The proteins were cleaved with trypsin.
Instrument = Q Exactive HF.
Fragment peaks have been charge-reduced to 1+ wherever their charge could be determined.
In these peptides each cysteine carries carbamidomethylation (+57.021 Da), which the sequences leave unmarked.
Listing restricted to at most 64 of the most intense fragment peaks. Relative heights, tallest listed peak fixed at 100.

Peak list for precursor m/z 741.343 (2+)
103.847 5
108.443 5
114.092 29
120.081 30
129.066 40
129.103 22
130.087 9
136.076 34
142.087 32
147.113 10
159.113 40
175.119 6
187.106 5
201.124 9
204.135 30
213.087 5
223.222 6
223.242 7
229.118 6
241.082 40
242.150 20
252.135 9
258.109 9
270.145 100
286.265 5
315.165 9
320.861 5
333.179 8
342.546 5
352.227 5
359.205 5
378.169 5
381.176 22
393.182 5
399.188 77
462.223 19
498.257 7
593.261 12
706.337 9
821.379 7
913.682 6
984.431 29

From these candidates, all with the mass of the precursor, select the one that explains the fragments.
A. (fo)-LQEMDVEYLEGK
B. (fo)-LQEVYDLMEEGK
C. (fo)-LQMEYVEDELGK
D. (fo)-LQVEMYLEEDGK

Candidate B: (fo)-LQEVYDLMEEGK. The b and y ions that match come to 6 for A, 11 for B, 4 for C and 6 for D.

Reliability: 90%
Assignments: 114.092 a1 | 129.103 y1-H2O | 130.087 y1-NH3 | 136.076 immonium Y | 142.087 b1 | 147.113 y1 | 187.106 y2-NH3 | 201.124 internal EV-CO | 204.135 y2 | 229.118 internal EV | 242.150 a2 | 252.135 b2-H2O | 258.109 internal QE | 270.145 b2 | 315.165 y3-H2O | 333.179 y3 | 378.169 internal VYD | 381.176 b3-H2O | 399.188 b3 | 462.223 y4 | 498.257 b4 | 593.261 y5 | 821.379 y7 | 984.431 y8